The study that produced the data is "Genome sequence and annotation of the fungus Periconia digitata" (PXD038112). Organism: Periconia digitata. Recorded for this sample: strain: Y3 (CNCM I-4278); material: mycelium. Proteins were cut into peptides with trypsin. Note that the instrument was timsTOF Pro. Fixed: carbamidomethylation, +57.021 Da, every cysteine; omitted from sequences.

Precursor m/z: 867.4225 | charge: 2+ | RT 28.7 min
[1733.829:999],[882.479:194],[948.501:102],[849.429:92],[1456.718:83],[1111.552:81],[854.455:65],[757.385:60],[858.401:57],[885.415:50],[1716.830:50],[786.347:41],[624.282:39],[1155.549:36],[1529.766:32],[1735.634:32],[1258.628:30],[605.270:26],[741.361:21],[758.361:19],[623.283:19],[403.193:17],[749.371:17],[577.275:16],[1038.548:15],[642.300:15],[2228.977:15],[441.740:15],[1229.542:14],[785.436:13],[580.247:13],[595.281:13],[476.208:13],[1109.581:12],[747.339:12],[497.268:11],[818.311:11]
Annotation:
- y8, 849.43
- y9 +V, 948.50
- y10 +Y, 1111.55
- y11 +F, 1258.63
- y13 +PT, 1456.72
- y14 2+ +G, 757.39
- b5, 476.21
- b6 +F, 623.28
- b7 +Y, 786.35
- b8 +V, 885.42
- b11 +TEN, 1229.54
- b6-H2O, 605.27
- p-H2O 2+, 858.40
- p, 1733.83
Peptide: YGGPTFYVTENGTSLK
Match confidence: highly likely
Close rivals: n/a
Mods: none
Theoretical neutral mass: 1732.8308 Da
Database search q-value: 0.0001
Observed mass: 1732.830 Da